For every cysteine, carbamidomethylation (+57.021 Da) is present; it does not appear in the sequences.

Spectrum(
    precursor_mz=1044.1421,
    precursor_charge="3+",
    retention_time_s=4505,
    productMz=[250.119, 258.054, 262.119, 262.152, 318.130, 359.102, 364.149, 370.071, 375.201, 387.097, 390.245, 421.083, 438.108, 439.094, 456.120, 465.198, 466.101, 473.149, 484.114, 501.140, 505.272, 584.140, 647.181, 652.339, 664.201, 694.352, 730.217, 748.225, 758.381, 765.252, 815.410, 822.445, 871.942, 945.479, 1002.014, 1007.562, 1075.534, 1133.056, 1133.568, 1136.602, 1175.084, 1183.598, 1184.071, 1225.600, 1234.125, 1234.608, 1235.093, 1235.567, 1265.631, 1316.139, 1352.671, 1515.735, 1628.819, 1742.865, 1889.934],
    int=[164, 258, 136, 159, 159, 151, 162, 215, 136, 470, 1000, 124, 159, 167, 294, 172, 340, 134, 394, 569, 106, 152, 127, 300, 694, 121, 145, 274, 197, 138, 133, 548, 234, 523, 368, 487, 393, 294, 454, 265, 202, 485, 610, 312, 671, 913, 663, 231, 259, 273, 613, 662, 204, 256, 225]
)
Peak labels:
m/z 390.245: y3
m/z 664.201: b5
m/z 1234.125: y21 2+
m/z 1515.735: y13
m/z 1352.671: y12
m/z 501.140: b4
m/z 822.445: y7
m/z 945.479: y16 2+
m/z 1007.562: y9
m/z 1183.598: y20 2+
m/z 387.097: b3
m/z 1133.568: y19 2+ iso1
m/z 484.114: b4-NH3
m/z 1075.534: y18 2+
m/z 1002.014: y17 2+
m/z 1225.600: y21-NH3 2+
m/z 652.339: y5
m/z 1133.056: y19 2+
m/z 748.225: b6-NH3
m/z 1136.602: y10
m/z 1265.631: y11
m/z 258.054: b2
m/z 1742.865: y15
m/z 871.942: y15 2+
m/z 1889.934: y16
m/z 370.071: b3-NH3
m/z 1628.819: y14
m/z 1175.084: y20-NH3 2+
m/z 758.381: y13 2+
m/z 465.198: int. TTDF
m/z 364.149: int. TDF
m/z 318.130: int. TTD
m/z 359.102: a3
m/z 765.252: b6
m/z 375.201: int. IFN
m/z 262.119: int. FN
m/z 647.181: b5-NH3
m/z 505.272: y4
Candidate: CN(-17.03)ENYTTDFIFNLYSEEGKGIFDSRK
Conf.: 70%
Other candidates: something unlisted (prob. 30%)
Neutral mass: 3129.404 Da

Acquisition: The origin of the sample is Mus musculus. The proteins underwent trypsin digestion. MS2 spectra: HCD, acquired on Orbitrap Fusion Lumos.